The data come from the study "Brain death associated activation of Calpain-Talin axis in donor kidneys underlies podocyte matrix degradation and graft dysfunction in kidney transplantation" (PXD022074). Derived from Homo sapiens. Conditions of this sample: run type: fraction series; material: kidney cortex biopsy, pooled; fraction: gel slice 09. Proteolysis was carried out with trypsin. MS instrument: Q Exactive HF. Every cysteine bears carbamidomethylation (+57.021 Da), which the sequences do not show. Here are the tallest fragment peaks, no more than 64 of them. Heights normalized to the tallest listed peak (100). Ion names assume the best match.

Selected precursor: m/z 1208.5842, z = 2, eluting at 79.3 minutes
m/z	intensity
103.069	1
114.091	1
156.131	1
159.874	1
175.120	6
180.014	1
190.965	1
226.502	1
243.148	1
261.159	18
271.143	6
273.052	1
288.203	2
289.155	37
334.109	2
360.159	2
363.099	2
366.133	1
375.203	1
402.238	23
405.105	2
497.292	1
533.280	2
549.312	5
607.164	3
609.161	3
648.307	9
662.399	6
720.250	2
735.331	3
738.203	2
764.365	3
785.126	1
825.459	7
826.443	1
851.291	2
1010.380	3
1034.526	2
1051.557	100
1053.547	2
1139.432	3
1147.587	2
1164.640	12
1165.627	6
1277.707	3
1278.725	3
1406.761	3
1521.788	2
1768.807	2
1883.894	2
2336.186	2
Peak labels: a(1) (114.091) | y(1) (175.120) | a(2) (261.159) | b(2)-18 (271.143) | y(2) (288.203) | b(2) (289.155) | internal IMD (360.159) | internal DSC (363.099) | internal LNF (375.203) | b(3) (402.238) | internal CDE (405.105) | b(4) (533.280) | y(4) (549.312) | b(5) (648.307) | y(5) (662.399) | b(6) (735.331) | internal PEYLNF (764.365) | y(6) (825.459) | b(8) (1010.380) | y(8)-17 (1034.526) | y(8) (1051.557) | b(9) (1139.432) | y(9) (1164.640) | y(10) (1277.707) | y(11) (1406.761) | y(12) (1521.788) | y(15) (1883.894)
Top hit: [Acetyl]-VFIMDSCDELIPEYLNFIR, probability 90%
Mods: acetylation on the N-terminus; Formula: C110H166N24O33S2; Mass error: +2.0 ppm; Explained intensity: 85%; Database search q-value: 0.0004; Protein: Heat shock protein HSP 90-beta (HSP90AB1, P08238); Location: 360-378; Taxon: Homo sapiens; Precursor neutral mass: 2415.154 Da; Order not fixed by the main ion series: V1-F2, P12-E13, N16-F17